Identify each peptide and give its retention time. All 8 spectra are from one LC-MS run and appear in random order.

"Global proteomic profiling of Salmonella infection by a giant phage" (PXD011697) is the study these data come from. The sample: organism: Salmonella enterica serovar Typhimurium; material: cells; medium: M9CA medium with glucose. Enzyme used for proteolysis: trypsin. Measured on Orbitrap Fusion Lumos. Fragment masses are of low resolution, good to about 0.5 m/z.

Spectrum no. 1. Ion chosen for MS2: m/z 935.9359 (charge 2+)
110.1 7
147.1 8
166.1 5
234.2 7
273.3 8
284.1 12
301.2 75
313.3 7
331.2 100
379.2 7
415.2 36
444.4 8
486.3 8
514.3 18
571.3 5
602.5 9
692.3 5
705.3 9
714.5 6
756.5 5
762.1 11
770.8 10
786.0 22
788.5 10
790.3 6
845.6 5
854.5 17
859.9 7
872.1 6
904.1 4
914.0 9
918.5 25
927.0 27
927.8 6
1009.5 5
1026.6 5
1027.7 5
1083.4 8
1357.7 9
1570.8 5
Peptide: YHNVGGGC[Carbamidomethyl]THWGTIPSK (prob. 0.99)
Assignments: 147.1 -> y1, 234.2 -> y2, 331.2 -> y3, 444.4 -> y4, 602.5 -> y6, 788.5 -> y7, 1026.6 -> y9, 1357.7 -> y13, 1570.8 -> y15, 786.0 -> y15^2, 854.5 -> y16^2, 301.2 -> b2, 415.2 -> b3, 514.3 -> b4, 571.3 -> b5, 1083.4 -> b10, 714.5 -> b13^2, 770.8 -> b14^2, 313.3 -> y3-18, 1009.5 -> y9-17, 284.1 -> b2-17, 762.1 -> b14-18^2, 273.3 -> a2, 486.3 -> a4, 918.5 -> a9, 927.0 -> precursor-18^2, 110.1 -> imm(H)
Recorded at 42.0 min

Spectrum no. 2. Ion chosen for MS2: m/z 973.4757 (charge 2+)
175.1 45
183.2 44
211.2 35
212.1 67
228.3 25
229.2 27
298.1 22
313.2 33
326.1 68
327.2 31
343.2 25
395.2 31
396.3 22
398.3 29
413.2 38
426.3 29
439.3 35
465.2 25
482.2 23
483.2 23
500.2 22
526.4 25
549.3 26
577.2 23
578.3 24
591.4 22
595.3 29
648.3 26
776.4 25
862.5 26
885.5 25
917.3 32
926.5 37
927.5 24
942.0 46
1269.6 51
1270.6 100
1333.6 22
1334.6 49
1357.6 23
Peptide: LPNNSSPFYSTM[Oxidation]GFLVR (prob. 0.99)
Assignments: 175.1 -> y1, 591.4 -> y5, 926.5 -> y8, 1333.6 -> y11, 917.3 -> y16^2, 211.2 -> b2, 439.3 -> b4, 526.4 -> b5, 595.3 -> b6-18, 183.2 -> a2, 927.5 -> y8+i
Recorded at 74.7 min

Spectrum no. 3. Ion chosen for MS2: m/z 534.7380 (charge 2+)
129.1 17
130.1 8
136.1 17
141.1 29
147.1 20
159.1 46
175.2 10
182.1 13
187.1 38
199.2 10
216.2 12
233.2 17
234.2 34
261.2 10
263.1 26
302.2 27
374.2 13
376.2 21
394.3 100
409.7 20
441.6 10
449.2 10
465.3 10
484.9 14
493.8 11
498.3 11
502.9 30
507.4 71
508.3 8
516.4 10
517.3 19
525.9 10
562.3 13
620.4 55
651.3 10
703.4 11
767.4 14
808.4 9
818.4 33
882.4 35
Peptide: GEDM[Oxidation]LIC[Carbamidomethyl]SK (prob. 0.99)
Assignments: 147.1 -> y1, 234.2 -> y2, 394.3 -> y3, 507.4 -> y4, 620.4 -> y5, 767.4 -> y6, 882.4 -> y7, 187.1 -> b2, 302.2 -> b3, 449.2 -> b4, 562.3 -> b5, 129.1 -> y1-18, 216.2 -> y2-18, 376.2 -> y3-18, 159.1 -> a2, 525.9 -> precursor-18^2, 508.3 -> y4+i
Recorded at 33.0 min

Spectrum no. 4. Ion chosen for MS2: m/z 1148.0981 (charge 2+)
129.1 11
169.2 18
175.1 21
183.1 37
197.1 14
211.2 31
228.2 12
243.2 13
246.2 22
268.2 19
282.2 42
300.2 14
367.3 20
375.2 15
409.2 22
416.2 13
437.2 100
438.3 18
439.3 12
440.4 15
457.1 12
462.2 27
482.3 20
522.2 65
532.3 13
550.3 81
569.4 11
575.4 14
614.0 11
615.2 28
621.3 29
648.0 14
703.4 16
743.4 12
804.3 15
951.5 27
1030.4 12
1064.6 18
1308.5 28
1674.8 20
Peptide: [Gln->pyro-Glu]-QDIPLAPVAVDELFTQLSEAR (prob. 0.99)
Assignments: 175.1 -> y1, 246.2 -> y2, 375.2 -> y3, 462.2 -> y4, 575.4 -> y5, 703.4 -> y6, 804.3 -> y7, 951.5 -> y8, 1064.6 -> y9, 1308.5 -> y11, 1674.8 -> y15, 437.2 -> b4, 550.3 -> b5, 621.3 -> b6, 532.3 -> b5-18, 409.2 -> a4, 522.2 -> a5, 438.3 -> b4+i
Recorded at 130.5 min

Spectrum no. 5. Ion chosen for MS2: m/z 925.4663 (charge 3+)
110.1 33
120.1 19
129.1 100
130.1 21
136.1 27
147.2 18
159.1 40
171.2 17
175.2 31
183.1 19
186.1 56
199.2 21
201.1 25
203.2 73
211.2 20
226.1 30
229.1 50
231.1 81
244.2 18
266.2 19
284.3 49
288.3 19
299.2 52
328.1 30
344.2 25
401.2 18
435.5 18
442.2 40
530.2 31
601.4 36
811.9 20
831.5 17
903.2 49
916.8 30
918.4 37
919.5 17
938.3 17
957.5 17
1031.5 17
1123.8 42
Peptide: MVLGKPQTDPTLEWFLSHC[Carbamidomethyl]HIHK (prob. 0.99)
Assignments: 147.2 -> y1, 284.3 -> y2, 199.2 -> y3^2, 831.5 -> y6, 918.4 -> y7, 1031.5 -> y8, 903.2 -> y14^2, 1123.8 -> y18^2, 231.1 -> b2, 344.2 -> b3, 401.2 -> b4, 201.1 -> b4^2, 129.1 -> y1-18, 266.2 -> y2-18, 203.2 -> a2, 110.1 -> imm(H), 120.1 -> imm(F), 159.1 -> imm(W), 919.5 -> y7+i
Recorded at 75.2 min

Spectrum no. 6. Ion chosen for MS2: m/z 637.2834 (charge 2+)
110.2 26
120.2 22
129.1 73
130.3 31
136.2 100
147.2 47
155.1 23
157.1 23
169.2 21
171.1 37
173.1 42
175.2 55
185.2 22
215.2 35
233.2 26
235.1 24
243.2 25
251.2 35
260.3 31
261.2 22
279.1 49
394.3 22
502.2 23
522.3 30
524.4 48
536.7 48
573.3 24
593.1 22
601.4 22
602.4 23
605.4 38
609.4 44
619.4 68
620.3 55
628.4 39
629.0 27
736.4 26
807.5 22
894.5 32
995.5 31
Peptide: YDTSATLDEMK (prob. 0.99)
Assignments: 147.2 -> y1, 522.3 -> y4, 736.4 -> y6, 807.5 -> y7, 894.5 -> y8, 995.5 -> y9, 279.1 -> b2, 129.1 -> y1-18, 260.3 -> y2-18, 251.2 -> a2, 628.4 -> precursor-18^2
Recorded at 50.6 min

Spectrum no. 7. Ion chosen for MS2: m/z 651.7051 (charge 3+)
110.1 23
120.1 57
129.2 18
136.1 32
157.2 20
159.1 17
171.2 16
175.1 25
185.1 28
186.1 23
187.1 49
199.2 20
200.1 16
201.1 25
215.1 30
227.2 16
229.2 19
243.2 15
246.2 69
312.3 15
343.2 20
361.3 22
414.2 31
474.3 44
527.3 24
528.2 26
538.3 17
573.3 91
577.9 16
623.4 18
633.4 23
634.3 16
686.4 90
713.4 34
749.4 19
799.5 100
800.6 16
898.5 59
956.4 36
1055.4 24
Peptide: TLQAIEDANVVLLVIDAR (prob. 0.99)
Assignments: 175.1 -> y1, 246.2 -> y2, 361.3 -> y3, 474.3 -> y4, 573.3 -> y5, 686.4 -> y6, 799.5 -> y7, 898.5 -> y8, 215.1 -> b2, 343.2 -> b3, 414.2 -> b4, 527.3 -> b5, 956.4 -> b9, 1055.4 -> b10, 528.2 -> b10^2, 577.9 -> b11^2, 187.1 -> a2, 800.6 -> y7+i
Recorded at 147.2 min

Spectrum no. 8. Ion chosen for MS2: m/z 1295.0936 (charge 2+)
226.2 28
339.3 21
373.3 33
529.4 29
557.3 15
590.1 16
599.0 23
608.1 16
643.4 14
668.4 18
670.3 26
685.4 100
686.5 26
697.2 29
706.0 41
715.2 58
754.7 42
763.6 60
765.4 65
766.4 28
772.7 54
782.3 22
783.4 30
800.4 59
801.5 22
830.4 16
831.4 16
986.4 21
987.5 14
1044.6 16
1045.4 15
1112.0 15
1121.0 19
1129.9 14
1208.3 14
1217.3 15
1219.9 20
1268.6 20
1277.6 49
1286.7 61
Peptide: DSEPQINFDDVDLDADDRRPTR (prob. 0.99)
Assignments: 373.3 -> y3, 529.4 -> y4, 685.4 -> y5, 800.4 -> y6, 986.4 -> y8, 715.2 -> y12^2, 772.7 -> y13^2, 557.3 -> b5, 670.3 -> b6, 1208.3 -> b21^2, 668.4 -> y5-17, 782.3 -> y6-18, 783.4 -> y6-17, 706.0 -> y12-18^2, 763.6 -> y13-18^2, 686.5 -> y5+i, 801.5 -> y6+i, 987.5 -> y8+i
Recorded at 65.8 min